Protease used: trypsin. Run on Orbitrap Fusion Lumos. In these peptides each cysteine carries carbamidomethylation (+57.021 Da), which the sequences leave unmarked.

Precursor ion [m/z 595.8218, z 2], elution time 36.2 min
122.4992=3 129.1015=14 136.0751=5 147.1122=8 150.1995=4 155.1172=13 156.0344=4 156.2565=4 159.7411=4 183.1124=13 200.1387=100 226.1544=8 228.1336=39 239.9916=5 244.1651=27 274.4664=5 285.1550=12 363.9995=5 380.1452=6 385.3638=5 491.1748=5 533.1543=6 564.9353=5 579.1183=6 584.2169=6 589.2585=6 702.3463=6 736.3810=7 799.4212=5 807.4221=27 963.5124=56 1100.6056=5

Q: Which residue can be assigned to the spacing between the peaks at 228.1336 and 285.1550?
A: Gap 57.0214: glycine (G), residue mass 57.0215.

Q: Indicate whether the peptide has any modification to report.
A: Negative.

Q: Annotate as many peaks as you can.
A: 147.1122 y1 +K, 244.1651 y2 +P, 736.3810 y6, 807.4221 y7 +A, 963.5124 y9 +GV, 228.1336 b2 +NI, 285.1550 b3 +G, 129.1015 y1-H2O, 226.1544 y2-H2O, 200.1387 a2, 380.1452 int(SEY), 136.0751 immonium Y

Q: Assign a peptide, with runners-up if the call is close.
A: NIGVASEYLPK - 99%